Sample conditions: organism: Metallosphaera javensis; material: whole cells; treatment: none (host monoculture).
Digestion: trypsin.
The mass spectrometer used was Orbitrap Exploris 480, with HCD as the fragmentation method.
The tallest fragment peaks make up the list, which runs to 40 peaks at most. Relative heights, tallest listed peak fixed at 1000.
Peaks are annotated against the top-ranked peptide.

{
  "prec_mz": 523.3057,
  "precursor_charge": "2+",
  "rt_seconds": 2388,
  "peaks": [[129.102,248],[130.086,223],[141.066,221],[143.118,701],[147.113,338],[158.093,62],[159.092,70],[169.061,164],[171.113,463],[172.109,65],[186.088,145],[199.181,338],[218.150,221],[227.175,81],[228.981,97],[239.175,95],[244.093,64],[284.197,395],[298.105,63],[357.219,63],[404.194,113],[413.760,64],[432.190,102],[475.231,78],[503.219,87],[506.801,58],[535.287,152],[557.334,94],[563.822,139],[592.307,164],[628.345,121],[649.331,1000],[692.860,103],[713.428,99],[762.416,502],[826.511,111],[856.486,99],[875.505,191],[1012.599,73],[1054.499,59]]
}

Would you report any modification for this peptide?
None to report.

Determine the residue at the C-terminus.
Lysine, K.

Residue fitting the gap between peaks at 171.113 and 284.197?
The residue mass of leucine or isoleucine (L/I) is 113.084, which matches the gap of 113.084.

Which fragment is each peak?
y_1 at 147.113, y_2 at 218.150, y_5 at 535.287, y_6 at 592.307, y_7 at 649.331, y_8 at 762.416, y_9 at 875.505, b_2 at 171.113, b_3 at 284.197, y_1-H2O at 129.102, y_1-NH3 at 130.086, a_2 at 143.118, int. IL-CO at 199.181, int. IL at 227.175

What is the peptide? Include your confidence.
#1 GILLGGPGYAK (confidence 99%)